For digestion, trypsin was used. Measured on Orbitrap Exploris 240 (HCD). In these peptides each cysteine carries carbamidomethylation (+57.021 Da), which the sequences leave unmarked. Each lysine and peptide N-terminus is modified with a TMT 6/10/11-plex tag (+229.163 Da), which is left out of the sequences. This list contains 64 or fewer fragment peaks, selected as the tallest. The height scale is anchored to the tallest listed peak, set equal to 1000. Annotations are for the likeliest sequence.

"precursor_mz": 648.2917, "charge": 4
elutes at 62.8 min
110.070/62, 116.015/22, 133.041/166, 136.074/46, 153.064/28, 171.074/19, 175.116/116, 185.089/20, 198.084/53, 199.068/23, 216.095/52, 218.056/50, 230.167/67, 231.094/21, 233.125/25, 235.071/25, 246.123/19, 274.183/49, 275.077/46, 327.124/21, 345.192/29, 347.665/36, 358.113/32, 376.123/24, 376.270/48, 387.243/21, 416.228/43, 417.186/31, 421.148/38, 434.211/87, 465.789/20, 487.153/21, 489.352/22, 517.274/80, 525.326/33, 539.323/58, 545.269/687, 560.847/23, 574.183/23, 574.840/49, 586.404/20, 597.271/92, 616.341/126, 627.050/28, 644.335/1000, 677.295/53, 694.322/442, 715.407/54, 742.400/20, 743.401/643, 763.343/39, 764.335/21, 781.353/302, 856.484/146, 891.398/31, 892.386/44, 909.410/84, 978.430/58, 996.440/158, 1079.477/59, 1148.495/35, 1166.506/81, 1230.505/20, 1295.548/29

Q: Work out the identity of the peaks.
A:
  133.041 imm C(cam)
  136.074 imm Y
  175.116 y1
  185.089 internal SP
  198.084 internal SQ-H2O
  216.095 internal SQ
  218.056 internal CG
  230.167 whole tag
  231.094 internal TE
  235.071 internal SM[+15.9949]
  274.183 y2
  275.077 internal CGG
  345.192 b1
  347.665 y5++
  376.123 internal CGGT
  416.228 b2
  417.186 y3-NH3
  421.148 internal PYC
  434.211 y3
  517.274 a3
  545.269 b3
  597.271 y4
  616.341 a4
  644.335 b4
  677.295 y5-NH3
  694.322 y5
  715.407 a5
  743.401 b5
  763.343 y6-H2O
  781.353 y6
  856.484 b6
  891.398 y7-H2O
  892.386 y7-NH3
  909.410 y7
  978.430 y8-H2O
  996.440 y8
  1079.477 y9-CH4SO
  1166.506 y10-CH4SO
  1230.505 y10
  1295.548 y11-CH4SO

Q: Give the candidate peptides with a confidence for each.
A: DAEVVLCGGTESM[+15.9949]SQSPYCVR
P(correct): 0.99